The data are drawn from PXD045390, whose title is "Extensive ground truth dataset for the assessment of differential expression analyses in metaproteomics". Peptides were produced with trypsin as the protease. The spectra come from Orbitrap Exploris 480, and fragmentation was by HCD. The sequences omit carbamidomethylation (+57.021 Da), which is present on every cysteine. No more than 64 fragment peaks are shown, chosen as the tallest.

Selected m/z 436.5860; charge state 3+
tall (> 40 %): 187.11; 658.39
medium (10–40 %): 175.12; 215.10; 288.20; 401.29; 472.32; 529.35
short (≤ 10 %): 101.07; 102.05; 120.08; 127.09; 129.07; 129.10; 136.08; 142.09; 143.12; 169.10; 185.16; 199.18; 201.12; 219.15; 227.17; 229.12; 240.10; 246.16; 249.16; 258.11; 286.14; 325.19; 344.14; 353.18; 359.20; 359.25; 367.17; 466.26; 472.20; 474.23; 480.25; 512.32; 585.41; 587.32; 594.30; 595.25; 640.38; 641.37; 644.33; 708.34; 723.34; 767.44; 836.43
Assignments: {"175.12": "y1", "246.16": "y2", "472.32": "y4", "585.41": "y5", "367.17": "b3", "480.25": "b4", "594.30": "b5", "723.34": "b6", "836.43": "b7", "101.07": "immonium Q", "102.05": "immonium E"}
Proposed peptide: THQLNEILIAR
Assignment confidence: good, 90%
Elemental formula: C57H98N18O17
Share of listed intensity explained: 13%